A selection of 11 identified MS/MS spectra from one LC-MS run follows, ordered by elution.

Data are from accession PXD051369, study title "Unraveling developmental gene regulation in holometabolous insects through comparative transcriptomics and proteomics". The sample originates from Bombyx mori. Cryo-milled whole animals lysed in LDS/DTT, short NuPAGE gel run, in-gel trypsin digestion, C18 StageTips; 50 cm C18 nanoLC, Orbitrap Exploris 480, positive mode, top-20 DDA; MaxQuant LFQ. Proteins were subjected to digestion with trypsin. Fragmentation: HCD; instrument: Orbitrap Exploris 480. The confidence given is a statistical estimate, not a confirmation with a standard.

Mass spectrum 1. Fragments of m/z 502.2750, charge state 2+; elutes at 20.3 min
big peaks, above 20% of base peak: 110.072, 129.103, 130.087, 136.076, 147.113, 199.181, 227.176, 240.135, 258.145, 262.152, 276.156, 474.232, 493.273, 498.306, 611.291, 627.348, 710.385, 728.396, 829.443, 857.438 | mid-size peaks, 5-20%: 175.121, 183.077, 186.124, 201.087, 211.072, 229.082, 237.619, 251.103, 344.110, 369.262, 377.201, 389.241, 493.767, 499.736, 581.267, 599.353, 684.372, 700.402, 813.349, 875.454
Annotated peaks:
| m/z | ion |
|---|---|
| 147.113 | y1 +K |
| 276.156 | y2 +E |
| 377.201 | y3 +T |
| 369.262 | b3 +RVI |
| 498.306 | b4 +E |
| 627.348 | b5 +E |
| 728.396 | b6 +T |
| 857.438 | b7 +E |
| 129.103 | y1-H2O |
| 130.087 | y1-NH3 |
| 258.145 | y2-H2O |
| 710.385 | b6-H2O |
| 599.353 | a5 |
| 700.402 | a6 |
| 829.443 | a7 |
| 493.273 | precursor-H2O++ |
| 493.767 | precursor-NH3++ |
Leading candidate: RVIEETEK (99%)
Theoretical neutral mass: 1002.5346 Da; Cleavages seen: 5 of 7; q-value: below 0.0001

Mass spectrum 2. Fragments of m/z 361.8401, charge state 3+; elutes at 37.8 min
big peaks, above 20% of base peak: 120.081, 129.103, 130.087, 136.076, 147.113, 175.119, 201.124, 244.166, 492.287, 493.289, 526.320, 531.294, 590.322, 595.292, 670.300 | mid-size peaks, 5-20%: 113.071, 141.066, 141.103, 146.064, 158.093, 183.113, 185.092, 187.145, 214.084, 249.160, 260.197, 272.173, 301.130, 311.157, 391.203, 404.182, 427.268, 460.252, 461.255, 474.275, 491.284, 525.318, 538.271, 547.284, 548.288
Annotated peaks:
| m/z | ion |
|---|---|
| 175.119 | y1 +R |
| 670.300 | y5 |
| 404.182 | y6++ +H |
| 158.093 | y1-NH3 |
| 249.160 | a2 |
| 136.076 | immonium Y |
Leading candidate: LYHYNMSR (90%)
Theoretical neutral mass: 1082.4967 Da; Cleavages seen: 3 of 7; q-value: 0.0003

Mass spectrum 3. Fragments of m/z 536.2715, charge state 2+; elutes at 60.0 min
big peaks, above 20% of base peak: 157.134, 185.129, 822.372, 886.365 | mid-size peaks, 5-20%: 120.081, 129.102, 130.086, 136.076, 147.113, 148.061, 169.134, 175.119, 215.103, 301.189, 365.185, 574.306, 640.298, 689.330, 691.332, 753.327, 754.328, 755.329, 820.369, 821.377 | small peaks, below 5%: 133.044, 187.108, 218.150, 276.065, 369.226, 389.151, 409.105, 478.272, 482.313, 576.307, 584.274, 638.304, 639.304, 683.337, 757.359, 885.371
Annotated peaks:
| m/z | ion |
|---|---|
| 148.061 | y1 +E |
| 584.274 | b4 |
| 683.337 | b5 +V |
| 136.076 | immonium Y |
Leading candidate: KYEYVQLE (90%)
Theoretical neutral mass: 1070.5284 Da; Cleavages seen: 3 of 7; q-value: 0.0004

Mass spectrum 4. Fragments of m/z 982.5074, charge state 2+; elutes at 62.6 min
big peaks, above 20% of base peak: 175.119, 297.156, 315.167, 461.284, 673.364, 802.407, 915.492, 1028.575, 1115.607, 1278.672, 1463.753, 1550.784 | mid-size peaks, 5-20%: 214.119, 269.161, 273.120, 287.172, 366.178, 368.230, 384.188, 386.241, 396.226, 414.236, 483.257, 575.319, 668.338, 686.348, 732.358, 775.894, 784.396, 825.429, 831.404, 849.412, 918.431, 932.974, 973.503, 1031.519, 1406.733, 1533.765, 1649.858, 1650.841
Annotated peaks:
| m/z | ion |
|---|---|
| 175.119 | y1 +R |
| 461.284 | y4 +GTK |
| 673.364 | y6 +PD |
| 802.407 | y7 +E |
| 915.492 | y8 +I |
| 1028.575 | y9 +L |
| 1115.607 | y10 +S |
| 1278.672 | y11 +Y |
| 1406.733 | y12 +Q |
| 1463.753 | y13 +G |
| 1550.784 | y14 +S |
| 775.894 | y14++ |
| 1649.858 | y15 +V |
| 825.429 | y15++ |
| 932.974 | y18++ +GGT |
| 214.119 | b3 +VGG |
| 315.167 | b4 +T |
| 414.236 | b5 +V |
| 686.348 | b8 +SGQ |
| 849.412 | b9 +Y |
| 784.396 | y7-H2O |
| 1533.765 | y14-NH3 |
| 297.156 | b4-H2O |
| 396.226 | b5-H2O |
| 483.257 | b6-H2O |
| 668.338 | b8-H2O |
| 831.404 | b9-H2O |
| 918.431 | b10-H2O |
| 1031.519 | b11-H2O |
| 287.172 | a4 |
| 386.241 | a5 |
| 973.503 | precursor-H2O++ |
| 273.120 | int. SGQ |
Leading candidate: VGGTVSGQYSLIEPDGTKR (99%)
Theoretical neutral mass: 1963.0011 Da; Cleavages seen: 14 of 18; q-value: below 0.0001

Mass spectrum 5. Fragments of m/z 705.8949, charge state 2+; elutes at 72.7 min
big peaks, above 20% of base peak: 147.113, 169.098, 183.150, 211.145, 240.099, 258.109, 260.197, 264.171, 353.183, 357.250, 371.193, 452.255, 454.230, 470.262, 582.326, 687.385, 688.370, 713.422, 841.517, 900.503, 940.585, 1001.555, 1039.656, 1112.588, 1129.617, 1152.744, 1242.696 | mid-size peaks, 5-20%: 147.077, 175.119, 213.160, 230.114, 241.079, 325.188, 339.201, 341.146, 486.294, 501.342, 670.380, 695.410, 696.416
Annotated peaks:
| m/z | ion |
|---|---|
| 147.113 | y1 +K |
| 260.197 | y2 +L |
| 357.250 | y3 +P |
| 486.294 | y4 +E |
| 900.503 | y8 |
| 1001.555 | y9 +T |
| 1129.617 | y10 +Q |
| 1242.696 | y11 +I |
| 670.380 | y12++ +P |
| 169.098 | b2 +AP |
| 1112.588 | y10-NH3 |
| 264.171 | b3-H2O |
| 339.201 | int. PIQ |
Leading candidate: APIQTSVEVEPLK (99%)
Theoretical neutral mass: 1409.7766 Da; Cleavages seen: 9 of 12; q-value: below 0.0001

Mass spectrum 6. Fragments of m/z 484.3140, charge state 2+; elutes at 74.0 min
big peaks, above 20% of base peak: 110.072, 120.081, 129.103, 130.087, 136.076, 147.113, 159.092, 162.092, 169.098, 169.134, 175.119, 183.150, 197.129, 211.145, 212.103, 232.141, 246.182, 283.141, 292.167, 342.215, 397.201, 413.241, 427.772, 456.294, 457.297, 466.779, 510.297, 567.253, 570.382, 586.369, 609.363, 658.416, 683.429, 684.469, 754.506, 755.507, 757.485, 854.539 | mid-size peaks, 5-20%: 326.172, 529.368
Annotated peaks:
| m/z | ion |
|---|---|
| 147.113 | y1 +K |
| 246.182 | y2 +V |
| 529.368 | y5 +AIV |
| 658.416 | y6 +E |
| 757.485 | y7 +V |
| 854.539 | y8 +P |
| 427.772 | y8++ |
| 211.145 | b2 +IP |
| 510.297 | b5 +VEA |
| 129.103 | y1-H2O |
| 130.087 | y1-NH3 |
| 183.150 | a2 |
| 326.172 | int. PVE |
| 413.241 | int. VEAI |
| 609.363 | int. PVEAIV |
Leading candidate: IPVEAIVVK (99%)
Theoretical neutral mass: 966.6114 Da; Cleavages seen: 7 of 8; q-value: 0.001

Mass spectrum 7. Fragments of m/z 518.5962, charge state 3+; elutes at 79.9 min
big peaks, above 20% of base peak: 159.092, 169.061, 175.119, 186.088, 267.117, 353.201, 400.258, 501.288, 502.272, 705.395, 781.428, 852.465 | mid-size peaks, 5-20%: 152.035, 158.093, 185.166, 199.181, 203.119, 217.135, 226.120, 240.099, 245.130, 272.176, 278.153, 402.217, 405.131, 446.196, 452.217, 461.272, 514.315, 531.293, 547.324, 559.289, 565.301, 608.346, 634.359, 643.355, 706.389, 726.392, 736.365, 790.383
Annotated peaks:
| m/z | ion |
|---|---|
| 175.119 | y1 +R |
| 514.315 | y4 +PNK |
| 643.355 | y5 +E |
| 790.383 | y6 +M[Oxidation] |
| 158.093 | y1-NH3 |
| 726.392 | y6-CH4SO |
| 267.117 | a2 |
| 159.092 | immonium W |
Leading candidate: M[Oxidation]FWGLIM[Oxidation]EPNKR (90%)
Theoretical neutral mass: 1552.7530 Da; Cleavages seen: 4 of 11; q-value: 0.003

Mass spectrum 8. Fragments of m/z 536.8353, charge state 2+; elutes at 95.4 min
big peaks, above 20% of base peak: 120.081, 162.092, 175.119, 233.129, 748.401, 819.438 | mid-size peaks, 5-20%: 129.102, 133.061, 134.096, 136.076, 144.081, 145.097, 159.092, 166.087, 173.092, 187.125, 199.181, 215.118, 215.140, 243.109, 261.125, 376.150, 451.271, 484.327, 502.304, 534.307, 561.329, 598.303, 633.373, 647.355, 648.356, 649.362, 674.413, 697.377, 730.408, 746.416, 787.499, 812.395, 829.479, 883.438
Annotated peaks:
| m/z | ion |
|---|---|
| 561.329 | y5 |
| 674.413 | y6 +L |
| 787.499 | y7 +L |
| 173.092 | b2 +TA |
| 129.102 | y1-H2O |
| 145.097 | a2 |
Leading candidate: TAILLAELTK (90%)
Theoretical neutral mass: 1071.6540 Da; Cleavages seen: 4 of 9; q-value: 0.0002

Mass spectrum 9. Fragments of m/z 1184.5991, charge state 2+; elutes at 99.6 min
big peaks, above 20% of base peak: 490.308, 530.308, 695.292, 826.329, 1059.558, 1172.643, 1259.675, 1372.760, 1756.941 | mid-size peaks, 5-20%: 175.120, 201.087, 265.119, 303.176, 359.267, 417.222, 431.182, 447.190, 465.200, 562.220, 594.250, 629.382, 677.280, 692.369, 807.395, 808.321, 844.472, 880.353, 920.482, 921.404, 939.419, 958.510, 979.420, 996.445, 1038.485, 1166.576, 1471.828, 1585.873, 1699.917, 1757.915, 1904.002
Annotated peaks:
| m/z | ion |
|---|---|
| 175.120 | y1 +R |
| 303.176 | y2 +Q |
| 417.222 | y3 +N |
| 530.308 | y4 +L |
| 629.382 | y5 +V |
| 844.472 | y7 +SQ |
| 958.510 | y8 +N |
| 1059.558 | y9 +T |
| 1172.643 | y10 +L |
| 1259.675 | y11 +S |
| 1372.760 | y12 +I |
| 1471.828 | y13 +V |
| 1585.873 | y14 +N |
| 1699.917 | y15 +N |
| 1756.941 | y16 +G |
| 1904.002 | y17 +F |
| 201.087 | b2 +AE |
| 465.200 | b4 +YT |
| 996.445 | b9 |
| 447.190 | b4-H2O |
| 880.353 | b8-NH3 |
| 979.420 | b9-NH3 |
| 265.119 | int. YT |
Leading candidate: AEYTFGNNVISLTNSQVLNQR (99%)
Theoretical neutral mass: 2367.1819 Da; Cleavages seen: 17 of 20; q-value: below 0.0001

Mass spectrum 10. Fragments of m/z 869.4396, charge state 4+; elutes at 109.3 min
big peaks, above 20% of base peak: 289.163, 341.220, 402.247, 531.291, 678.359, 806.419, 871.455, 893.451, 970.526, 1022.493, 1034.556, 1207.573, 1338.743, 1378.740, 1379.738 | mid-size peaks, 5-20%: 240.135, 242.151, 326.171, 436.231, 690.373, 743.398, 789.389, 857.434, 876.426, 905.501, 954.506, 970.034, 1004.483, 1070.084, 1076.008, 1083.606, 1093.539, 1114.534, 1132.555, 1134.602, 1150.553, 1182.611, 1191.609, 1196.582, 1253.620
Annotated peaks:
| m/z | ion |
|---|---|
| 289.163 | y2 +NR |
| 402.247 | y3 +I |
| 531.291 | y4 +E |
| 678.359 | y5 +F |
| 806.419 | y6 +Q |
| 893.451 | y7 +S |
| 1022.493 | y8 +E |
| 1093.539 | y9 +A |
| 1150.553 | y10 +G |
| 1207.573 | y11 +G |
| 1076.008 | y19++ |
| 1132.555 | y20++ +L |
| 1196.582 | y21++ +Q |
| 743.398 | b7 |
| 871.455 | b8 +Q |
| 436.231 | b8++ |
| 970.526 | b9 +V |
| 1083.606 | b10 +I |
| 905.501 | b16++ |
| 970.034 | b17++ +E |
| 1034.556 | b18++ +E |
| 1070.084 | b19++ +A |
| 1134.602 | b20++ +E |
| 1191.609 | b22++ +GG |
| 789.389 | y6-NH3 |
| 876.426 | y7-NH3 |
| 1004.483 | y8-H2O |
| 240.135 | b2-H2O |
| 1182.611 | b22-H2O++ |
| 242.151 | int. IQ |
| 341.220 | int. QVI |
Leading candidate: EKADLSVQVIQLSERLEEAEGGAESQFEINR (99%)
Theoretical neutral mass: 3473.7274 Da; Cleavages seen: 20 of 30; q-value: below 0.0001

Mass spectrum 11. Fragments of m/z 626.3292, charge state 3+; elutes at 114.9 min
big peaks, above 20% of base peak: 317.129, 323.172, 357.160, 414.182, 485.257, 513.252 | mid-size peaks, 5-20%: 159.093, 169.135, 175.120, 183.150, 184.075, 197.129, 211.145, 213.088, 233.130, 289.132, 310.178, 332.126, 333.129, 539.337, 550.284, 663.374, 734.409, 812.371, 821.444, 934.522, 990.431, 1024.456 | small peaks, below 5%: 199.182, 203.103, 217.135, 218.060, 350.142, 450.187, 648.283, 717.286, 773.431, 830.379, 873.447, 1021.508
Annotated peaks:
| m/z | ion |
|---|---|
| 175.120 | y1 +R |
| 550.284 | y4 +MML |
| 663.374 | y5 +I |
| 734.409 | y6 +A |
| 821.444 | y7 +S |
| 934.522 | y8 +L |
| 717.286 | b7 |
| 830.379 | b8 +L |
| 812.371 | b8-H2O |
Leading candidate: DM[Oxidation]ANPTALLLSAIMMLR (90%)
Theoretical neutral mass: 1875.9620 Da; Cleavages seen: 8 of 16; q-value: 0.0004